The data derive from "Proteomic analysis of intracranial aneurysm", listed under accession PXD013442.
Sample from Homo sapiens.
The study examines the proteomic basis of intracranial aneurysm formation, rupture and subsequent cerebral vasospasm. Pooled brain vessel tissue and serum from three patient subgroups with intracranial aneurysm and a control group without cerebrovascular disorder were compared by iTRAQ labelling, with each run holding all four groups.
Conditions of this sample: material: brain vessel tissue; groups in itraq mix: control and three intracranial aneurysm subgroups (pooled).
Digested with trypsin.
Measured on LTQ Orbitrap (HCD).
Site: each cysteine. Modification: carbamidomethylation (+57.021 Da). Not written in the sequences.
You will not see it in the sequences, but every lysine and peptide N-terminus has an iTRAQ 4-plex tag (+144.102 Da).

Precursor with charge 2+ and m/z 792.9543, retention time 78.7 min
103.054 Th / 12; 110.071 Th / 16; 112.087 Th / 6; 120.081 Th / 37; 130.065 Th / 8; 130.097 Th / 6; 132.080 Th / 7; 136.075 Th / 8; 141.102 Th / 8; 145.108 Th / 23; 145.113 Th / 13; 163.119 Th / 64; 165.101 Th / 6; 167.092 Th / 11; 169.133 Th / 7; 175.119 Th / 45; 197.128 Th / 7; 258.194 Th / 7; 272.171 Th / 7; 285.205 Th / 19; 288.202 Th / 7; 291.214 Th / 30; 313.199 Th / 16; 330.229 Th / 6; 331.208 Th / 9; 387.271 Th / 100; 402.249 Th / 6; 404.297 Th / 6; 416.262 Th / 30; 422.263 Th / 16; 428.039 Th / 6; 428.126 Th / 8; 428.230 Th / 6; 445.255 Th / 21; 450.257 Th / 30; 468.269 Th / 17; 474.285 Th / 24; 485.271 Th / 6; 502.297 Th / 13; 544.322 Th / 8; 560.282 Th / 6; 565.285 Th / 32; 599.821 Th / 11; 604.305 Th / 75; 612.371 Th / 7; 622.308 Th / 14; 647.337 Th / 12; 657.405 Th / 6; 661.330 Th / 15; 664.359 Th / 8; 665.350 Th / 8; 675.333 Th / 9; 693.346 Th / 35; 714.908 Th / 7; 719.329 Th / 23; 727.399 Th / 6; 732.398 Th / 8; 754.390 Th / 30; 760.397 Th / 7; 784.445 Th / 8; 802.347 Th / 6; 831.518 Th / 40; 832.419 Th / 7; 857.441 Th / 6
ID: IFSFDGKDVLR 0.98
Modifications: only the fixed ones
Elemental formula: C68[13C]6H117N17[15N]2O19
Theoretical neutral mass: 1583.8915 Da
Precursor error: +1.6 ppm
Source protein: Collagen alpha-1(XVIII) chain (COL18A1, P39060)
Location: 1671-1681
Labelled peaks:
112.087 Imm-R-NH3
120.081 Imm-F
145.108 cleaved tag
175.119 y1
258.194 b1
288.202 y2
387.271 y3
416.262 y6^2
445.255 internal DGK
474.285 b3-H2O
485.271 y4-NH3
502.297 y4
544.322 internal GKDV
560.282 internal DGKD
599.821 b8^2
664.359 y10^2
754.390 b5
784.445 precursor-NH3^2
831.518 y6